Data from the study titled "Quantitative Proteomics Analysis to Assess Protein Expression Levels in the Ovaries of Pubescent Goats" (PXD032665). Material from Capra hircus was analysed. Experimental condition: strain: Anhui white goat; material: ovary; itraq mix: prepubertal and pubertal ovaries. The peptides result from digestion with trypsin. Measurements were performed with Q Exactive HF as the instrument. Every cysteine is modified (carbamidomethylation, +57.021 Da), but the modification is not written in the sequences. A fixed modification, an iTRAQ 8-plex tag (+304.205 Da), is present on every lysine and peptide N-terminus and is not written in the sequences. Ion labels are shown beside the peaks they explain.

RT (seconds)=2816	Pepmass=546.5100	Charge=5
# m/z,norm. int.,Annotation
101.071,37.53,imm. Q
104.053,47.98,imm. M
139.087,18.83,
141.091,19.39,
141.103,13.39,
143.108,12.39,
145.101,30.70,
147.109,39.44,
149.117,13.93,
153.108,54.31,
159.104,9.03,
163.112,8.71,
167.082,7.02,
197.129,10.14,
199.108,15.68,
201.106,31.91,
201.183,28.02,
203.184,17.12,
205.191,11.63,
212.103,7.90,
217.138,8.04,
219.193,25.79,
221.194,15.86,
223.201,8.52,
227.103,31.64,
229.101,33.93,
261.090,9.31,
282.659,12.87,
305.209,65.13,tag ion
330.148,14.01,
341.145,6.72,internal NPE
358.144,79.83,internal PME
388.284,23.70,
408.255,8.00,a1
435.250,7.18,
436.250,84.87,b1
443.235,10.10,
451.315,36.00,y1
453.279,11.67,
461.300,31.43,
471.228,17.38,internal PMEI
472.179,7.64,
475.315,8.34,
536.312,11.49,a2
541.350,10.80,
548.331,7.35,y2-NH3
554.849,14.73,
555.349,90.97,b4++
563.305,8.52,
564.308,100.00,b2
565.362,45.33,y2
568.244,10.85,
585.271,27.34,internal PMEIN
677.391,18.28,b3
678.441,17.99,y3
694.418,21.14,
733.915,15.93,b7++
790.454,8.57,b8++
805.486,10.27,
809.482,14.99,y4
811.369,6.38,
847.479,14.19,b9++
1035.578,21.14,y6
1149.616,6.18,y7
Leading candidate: MQLKPMEINPEMLNK
Certainty: 99%
Formula: C99[13C]21H206N29[15N]3O32S3 | Calculated mass: 2727.5254 Da | Share of listed intensity explained: 53% | Bond coverage: 11 of 14